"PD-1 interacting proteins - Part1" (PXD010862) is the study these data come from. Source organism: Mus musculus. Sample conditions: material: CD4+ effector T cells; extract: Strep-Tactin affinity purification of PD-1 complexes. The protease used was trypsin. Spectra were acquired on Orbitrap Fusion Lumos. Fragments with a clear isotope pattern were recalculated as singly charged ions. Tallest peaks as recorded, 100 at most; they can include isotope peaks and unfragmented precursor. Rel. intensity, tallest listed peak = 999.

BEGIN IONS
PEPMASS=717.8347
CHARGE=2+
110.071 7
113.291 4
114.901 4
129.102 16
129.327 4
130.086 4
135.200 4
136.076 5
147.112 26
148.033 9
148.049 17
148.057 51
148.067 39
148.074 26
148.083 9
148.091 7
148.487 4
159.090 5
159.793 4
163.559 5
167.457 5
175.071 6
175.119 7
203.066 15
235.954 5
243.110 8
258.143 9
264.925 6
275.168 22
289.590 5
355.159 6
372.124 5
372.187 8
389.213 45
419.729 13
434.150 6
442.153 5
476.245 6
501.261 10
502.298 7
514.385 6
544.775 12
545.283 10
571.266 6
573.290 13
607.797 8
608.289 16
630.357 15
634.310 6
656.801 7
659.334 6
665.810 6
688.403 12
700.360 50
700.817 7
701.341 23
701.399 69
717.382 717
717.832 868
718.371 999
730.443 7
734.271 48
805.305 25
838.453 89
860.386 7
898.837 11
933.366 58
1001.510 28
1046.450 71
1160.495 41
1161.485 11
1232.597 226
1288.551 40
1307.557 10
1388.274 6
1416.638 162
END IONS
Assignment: SDSGSYHAQINQK
Assignment confidence: firm, 99%
Modifications: none
Molecular formula: C59H91N19O23
Mass error: +0.9 ppm
Source protein: T-lymphocyte surface antigen Ly-9 (Ly9, Q01965)
Location: 124-136
Protein's organism: Mus musculus
Observed mass: 1433.655 Da
Order taken from the database: S1-D2
Fragment annotation: y1 147.112; y2 275.168; y3 389.213; y4 502.298; y5 630.357; y6 701.399; y7 838.453; y7++ 419.729; y8 1001.510; y8++ 501.261; y9++ 544.775; y10++ 573.290; y11 1232.597; b2 203.066; b5 434.150; b7 734.271; b8 805.305; b9 933.366; b10 1046.450; b11 1160.495; b12 1288.551; y1-H2O 129.102; y1-NH3 130.086; y2-NH3 258.143; y3-NH3 372.187; y11-H2O++ 607.797; y11-NH3++ 608.289; y12-NH3++ 665.810; a2 175.071; precursor++ 717.832; int. NQ 243.110; immonium H 110.071; immonium Y 136.076